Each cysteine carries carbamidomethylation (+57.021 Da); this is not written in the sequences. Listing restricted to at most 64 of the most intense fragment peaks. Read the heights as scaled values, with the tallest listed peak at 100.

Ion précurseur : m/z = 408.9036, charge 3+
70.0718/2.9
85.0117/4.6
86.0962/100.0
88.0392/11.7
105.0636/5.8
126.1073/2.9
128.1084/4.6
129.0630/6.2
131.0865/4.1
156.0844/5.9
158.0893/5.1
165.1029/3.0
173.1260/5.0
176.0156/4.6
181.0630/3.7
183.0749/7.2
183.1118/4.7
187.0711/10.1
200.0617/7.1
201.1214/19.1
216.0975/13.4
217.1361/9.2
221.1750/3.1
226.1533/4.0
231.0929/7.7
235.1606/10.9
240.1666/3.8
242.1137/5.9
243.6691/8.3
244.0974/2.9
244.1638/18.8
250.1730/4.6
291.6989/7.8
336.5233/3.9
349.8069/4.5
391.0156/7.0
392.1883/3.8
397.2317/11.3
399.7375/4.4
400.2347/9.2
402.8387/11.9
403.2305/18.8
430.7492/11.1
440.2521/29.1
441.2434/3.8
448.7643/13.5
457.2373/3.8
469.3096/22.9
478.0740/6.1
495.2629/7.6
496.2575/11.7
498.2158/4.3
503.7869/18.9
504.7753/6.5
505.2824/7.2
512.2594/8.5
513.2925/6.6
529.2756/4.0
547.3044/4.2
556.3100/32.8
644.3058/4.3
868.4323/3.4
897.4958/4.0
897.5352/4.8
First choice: LSQQADLPKPK, 0.99
Modifications: none
Elemental formula: C54H93N15O17
Theoretical neutral mass: 1223.6874 Da
Precursor error: +1.3 ppm
Bonds covered: 7 of 10
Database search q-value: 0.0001
From protein: Protease HtpX homolog (htpX1, I3R0U4)
Protein positions: 87-97
Species: Haloferax mediterranei
Residues whose order the peaks leave open: A5-D6, P8-K9, P10-K11
Peak identities: Imm-L/I (86.0962) | Imm-D (88.0392) | a(2)+ (173.1260) | b(2)-H2O+ (183.1118) | int(AD) (187.0711) | b(2)+ (201.1214) | int(SQ) (216.0975) | y(2)-H2O+ (226.1533) | y(4)++ (235.1606) | y(2)+ (244.1638) | y(5)++ (291.6989) | parent-NH3+++ (403.2305) | y(8)-NH3++ (440.2521) | y(8)++ (448.7643) | b(4)+ (457.2373) | y(4)+ (469.3096) | y(9)-H2O++ (503.7869) | y(10)-H2O++ (547.3044) | y(10)++ (556.3100)

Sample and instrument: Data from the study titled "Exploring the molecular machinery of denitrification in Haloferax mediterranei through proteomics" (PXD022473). Sample organism: Haloferax mediterranei ATCC 33500. The study characterises the membrane proteome of the haloarchaeon Haloferax mediterranei grown anaerobically with nitrate (denitrifying conditions). Membranes were solubilised with Triton X-100 into micelles, which were enriched for denitrification enzymes by two anion-exchange chromatography steps, and the crude extract and eluates were analysed by LC-MS/MS. Sample conditions: strain: R-4 (ATCC 33500); material: membrane fraction (detergent micelles); genotype: wild type; treatment: anaerobic with 50 mM nitrate (denitrifying); time: 6 days anaerobic incubation; medium: 20% salt water with 0.5% yeast extract; extract: Triton X-100 solubilised membrane proteins; method: reversed-phase peptide LC, positive ESI QTOF, Auto MS/MS. Enzyme used for proteolysis: trypsin. Ions fragmented via CID.